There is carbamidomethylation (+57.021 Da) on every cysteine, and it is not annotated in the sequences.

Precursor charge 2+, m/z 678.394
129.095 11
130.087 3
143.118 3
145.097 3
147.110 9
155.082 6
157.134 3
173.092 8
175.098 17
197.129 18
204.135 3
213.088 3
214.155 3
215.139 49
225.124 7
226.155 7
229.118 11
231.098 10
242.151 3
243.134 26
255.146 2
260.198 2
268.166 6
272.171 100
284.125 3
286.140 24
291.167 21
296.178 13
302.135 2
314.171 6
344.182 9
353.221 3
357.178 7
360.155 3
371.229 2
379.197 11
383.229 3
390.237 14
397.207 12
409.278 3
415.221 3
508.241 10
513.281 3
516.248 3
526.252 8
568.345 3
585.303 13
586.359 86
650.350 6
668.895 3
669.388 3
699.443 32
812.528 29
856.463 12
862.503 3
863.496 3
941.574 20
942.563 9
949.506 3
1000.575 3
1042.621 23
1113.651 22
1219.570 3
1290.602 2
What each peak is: 586.359 y6; 215.139 a2; 699.443 y7; 812.528 y8; 243.134 b2; 1042.621 y10; 1113.651 y11; 291.167 y3; 941.574 y9; 197.129 int(PV); 390.237 y4; 397.207 b4-H2O; 231.098 int(TE); 344.182 int(TEL); 173.092 int(AT); 526.252 b5-H2O; 225.124 b2-H2O; 155.082 int(AT-H2O); 314.171 b3; 415.221 b4; 383.229 int(PVVS); 669.388 precursor-H2O^2; 213.088 int(TE-H2O); 204.135 y2; 284.125 int(ATE-H2O); 130.087 y1-NH3; 145.097 int(AT-CO); 568.345 y6-H2O; 302.135 int(ATE)
Interpretation: ELATELLPVVSGK
ID confidence: firm
Modified residues: none; Explained intensity: 58%; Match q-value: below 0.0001; Taxon: Brucella abortus

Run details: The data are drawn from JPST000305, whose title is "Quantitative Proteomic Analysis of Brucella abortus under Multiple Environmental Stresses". Source organism: Brucella abortus. The digestion used trypsin. Instrument of acquisition: Q Exactive.